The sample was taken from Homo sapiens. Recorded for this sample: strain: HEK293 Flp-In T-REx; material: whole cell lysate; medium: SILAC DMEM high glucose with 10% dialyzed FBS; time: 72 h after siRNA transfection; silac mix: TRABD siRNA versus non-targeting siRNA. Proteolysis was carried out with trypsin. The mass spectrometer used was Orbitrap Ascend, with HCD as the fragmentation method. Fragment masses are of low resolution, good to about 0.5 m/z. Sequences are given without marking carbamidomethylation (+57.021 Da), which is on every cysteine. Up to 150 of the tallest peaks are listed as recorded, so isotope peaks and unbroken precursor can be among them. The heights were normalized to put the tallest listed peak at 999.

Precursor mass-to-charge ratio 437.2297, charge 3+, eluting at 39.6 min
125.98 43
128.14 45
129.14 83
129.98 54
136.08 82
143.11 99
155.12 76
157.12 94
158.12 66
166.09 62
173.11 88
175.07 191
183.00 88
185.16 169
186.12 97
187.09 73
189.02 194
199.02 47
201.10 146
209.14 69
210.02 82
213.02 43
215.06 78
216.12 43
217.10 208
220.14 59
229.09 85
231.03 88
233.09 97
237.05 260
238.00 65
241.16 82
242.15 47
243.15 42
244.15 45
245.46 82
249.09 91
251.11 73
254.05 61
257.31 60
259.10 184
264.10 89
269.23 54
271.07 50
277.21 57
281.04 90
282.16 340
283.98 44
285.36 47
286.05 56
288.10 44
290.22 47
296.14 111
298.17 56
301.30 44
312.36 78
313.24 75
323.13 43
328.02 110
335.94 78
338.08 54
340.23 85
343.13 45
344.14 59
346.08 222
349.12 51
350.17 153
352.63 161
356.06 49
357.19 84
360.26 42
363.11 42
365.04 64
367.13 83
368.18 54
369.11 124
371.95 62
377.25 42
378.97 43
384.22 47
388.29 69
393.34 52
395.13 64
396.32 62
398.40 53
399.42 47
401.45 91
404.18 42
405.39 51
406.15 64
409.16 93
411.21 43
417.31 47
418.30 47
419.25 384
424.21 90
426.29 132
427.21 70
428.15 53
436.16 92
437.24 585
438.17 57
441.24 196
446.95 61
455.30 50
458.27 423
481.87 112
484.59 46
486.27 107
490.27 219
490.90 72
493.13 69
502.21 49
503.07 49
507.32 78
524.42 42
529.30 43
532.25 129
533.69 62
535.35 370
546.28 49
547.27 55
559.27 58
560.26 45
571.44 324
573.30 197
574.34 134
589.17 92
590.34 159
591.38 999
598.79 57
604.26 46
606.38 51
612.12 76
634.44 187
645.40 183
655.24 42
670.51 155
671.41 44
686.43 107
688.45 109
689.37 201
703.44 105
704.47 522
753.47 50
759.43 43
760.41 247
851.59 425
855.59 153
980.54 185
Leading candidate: LSEEFLTAHPR[Label:13C(6)15N(4)]
Confidence: high, 99%
Mods: a heavy SILAC label on R11 | Calculated monoisotopic mass: 1308.6702 Da | Bond coverage: 9 of 10 | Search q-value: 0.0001 | Measured neutral mass: 1308.667 Da
Fragment annotation:
173.11: a2
185.16: y1
201.10: b2
282.16: y2
296.14: y5++
352.63: y6++
419.25: y3
426.29: y7++
441.24: b4-H2O
490.27: y4
591.38: y5
606.38: b5
704.47: y6
851.59: y7
980.54: y8